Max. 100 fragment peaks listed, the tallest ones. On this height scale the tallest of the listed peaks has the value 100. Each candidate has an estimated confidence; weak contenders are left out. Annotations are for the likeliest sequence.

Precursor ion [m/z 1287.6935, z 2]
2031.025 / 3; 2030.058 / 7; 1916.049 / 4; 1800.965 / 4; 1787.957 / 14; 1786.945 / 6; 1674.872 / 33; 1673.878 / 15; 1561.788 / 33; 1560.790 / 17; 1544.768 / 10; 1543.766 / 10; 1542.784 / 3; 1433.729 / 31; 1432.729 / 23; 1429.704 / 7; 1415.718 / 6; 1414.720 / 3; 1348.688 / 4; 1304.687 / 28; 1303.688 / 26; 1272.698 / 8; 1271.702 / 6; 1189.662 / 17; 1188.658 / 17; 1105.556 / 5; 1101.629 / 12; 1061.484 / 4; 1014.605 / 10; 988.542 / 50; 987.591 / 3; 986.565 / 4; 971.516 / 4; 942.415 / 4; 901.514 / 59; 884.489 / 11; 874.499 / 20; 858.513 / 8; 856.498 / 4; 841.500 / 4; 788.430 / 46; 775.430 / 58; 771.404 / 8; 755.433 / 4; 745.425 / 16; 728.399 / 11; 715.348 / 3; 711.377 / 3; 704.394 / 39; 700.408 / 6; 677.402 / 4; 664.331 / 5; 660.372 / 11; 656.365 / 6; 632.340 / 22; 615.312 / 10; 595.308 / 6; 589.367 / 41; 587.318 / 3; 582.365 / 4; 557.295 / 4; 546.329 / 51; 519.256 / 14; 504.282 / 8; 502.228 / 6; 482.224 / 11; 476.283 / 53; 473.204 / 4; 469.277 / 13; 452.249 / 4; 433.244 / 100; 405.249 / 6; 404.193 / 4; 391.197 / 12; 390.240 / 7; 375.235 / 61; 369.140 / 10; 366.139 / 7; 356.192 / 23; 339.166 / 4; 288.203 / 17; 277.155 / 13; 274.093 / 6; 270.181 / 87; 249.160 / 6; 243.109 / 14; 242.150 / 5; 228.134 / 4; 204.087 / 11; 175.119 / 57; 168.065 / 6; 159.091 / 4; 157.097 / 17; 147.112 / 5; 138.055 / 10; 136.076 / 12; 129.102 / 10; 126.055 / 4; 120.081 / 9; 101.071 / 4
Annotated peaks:
- 175.119: y1
- 288.203: y2
- 375.235: y3
- 476.283: y4
- 589.367: y5
- 704.394: y6
- 775.430: y7
- 874.499: y8
- 988.542: y9
- 1101.629: y10
- 1188.658: y11
- 1303.688: y12
- 1432.729: y13
- 1560.790: y14
- 1673.878: y15
- 1786.945: y16
- 157.097: b1
- 270.181: b2
- 433.244: b3
- 546.329: b4
- 660.372: b5
- 788.430: b6
- 901.514: b7
- 1014.605: b8
- 1271.702: b10
- 971.516: y9-17
- 1414.720: y13-18
- 1542.784: y14-18
- 1543.766: y14-17
- 771.404: b6-17
- 884.489: b7-17
- 129.102: a1
- 405.249: a3
- 228.134: int. LN
- 242.150: int. QL
- 243.109: int. NQ
- 249.160: int. IY-28
- 277.155: int. IY
- 356.192: int. LNQ
- 390.240: int. IYL
- 391.197: int. YLN
- 469.277: int. LNQL
- 504.282: int. IYLN
- 519.256: int. YLNQ
- 101.071: Q immonium
- 136.076: Y immonium
- 1189.662: y11 isotope
- 1272.698: b10 isotope
- 1304.687: y12 isotope
- 1415.718: y13-18 isotope
- 1433.729: y13 isotope
- 1544.768: y14-17 isotope
Rank 1: (+43.01)-IIYLNQLLQEDSLNVADLTSLR (prob. 99%)
Elemental formula: C113H188N30O38; Calculated monoisotopic mass: 2573.3701 Da; Error: +0.9 ppm; Neutral mass: 2573.372 Da; Stretches of unproven order: none

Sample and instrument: This one is from Homo sapiens. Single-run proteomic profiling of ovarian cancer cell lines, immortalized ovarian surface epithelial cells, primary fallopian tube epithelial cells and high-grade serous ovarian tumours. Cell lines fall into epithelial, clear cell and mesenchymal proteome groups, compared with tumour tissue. Sample details: material: cell line; strain: 59M. The peptides result from digestion with trypsin. Fragmentation technique: HCD.